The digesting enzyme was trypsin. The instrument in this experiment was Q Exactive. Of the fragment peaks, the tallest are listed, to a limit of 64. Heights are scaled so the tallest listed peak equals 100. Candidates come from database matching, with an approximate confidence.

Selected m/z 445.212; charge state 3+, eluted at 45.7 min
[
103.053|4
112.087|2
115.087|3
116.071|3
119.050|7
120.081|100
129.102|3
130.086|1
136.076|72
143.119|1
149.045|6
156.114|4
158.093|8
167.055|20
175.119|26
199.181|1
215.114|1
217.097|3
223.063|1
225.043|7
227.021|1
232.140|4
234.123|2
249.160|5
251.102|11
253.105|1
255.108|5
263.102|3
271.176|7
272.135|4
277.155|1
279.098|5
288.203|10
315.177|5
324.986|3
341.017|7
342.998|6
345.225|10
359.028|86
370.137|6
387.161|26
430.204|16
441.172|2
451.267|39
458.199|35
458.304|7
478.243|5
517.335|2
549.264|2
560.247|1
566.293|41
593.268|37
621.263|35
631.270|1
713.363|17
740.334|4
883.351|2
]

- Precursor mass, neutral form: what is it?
  1332.614 Da, the result of (m/z minus 1.00728) times 3.

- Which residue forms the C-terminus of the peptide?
  R (arginine).

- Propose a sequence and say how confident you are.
  DRDAYFDYLR (99%)

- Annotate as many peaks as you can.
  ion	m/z
immonium R-17	112.087
immonium F	120.081
immonium Y	136.076
y1-17	158.093
y1	175.119
int. YL-28	249.160
int. DY-28	251.102
b2-17	255.108
int. FD	263.102
y2-17	271.176
b2	272.135
int. YL	277.155
int. DY	279.098
y2	288.203
b3-17	370.137
b3	387.161
y6-17^2+	430.204
b4-17	441.172
y3	451.267
b4	458.199
y4-17	549.264
y4	566.293
a5	593.268
b5	621.263
y5	713.363
b7	883.351

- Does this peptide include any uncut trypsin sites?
  No cut occurred after R2, so the count is 1.

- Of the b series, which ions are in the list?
  b2, b3, b4, b5 and b7.

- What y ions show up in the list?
  y1, y2, y3, y4 and y5.